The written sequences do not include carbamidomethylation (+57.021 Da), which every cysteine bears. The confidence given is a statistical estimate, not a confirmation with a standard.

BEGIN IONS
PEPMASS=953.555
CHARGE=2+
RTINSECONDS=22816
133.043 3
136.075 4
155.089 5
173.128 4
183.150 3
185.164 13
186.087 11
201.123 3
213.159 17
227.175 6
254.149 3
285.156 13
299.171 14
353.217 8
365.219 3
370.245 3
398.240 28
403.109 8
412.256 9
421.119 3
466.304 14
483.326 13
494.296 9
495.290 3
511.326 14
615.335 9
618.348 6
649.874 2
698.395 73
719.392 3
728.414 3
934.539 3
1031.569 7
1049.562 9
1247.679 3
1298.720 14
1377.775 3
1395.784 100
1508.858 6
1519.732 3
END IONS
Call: LVGQLPPAVQALTGVDISK - 90%
Formula: C86H148N22O26
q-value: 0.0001
From protein: Band 7 domain-containing protein (TRIADDRAFT_28679, B3S497)
Observed mass: 1905.095 Da
Explained peaks:
618.348  y6
719.392  y7
1031.569  y10
1298.720  y13
649.874  y13++
1395.784  y14
698.395  y14++
1508.858  y15
213.159  b2
398.240  b4
511.326  b5
1377.775  y14-H2O
494.296  b5-NH3
185.164  a2
370.245  a4
483.326  a5
173.128  internal IS-CO
186.087  internal GQ
201.123  internal IS
285.156  internal VGQ
299.171  internal GQL
365.219  internal PPAV
412.256  internal VQAL

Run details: The sample was obtained from Trichoplax sp. H2. Sample details: material: whole animals. Digestion protease: trypsin. Instrument used: Q Exactive. Fragmentation used: HCD.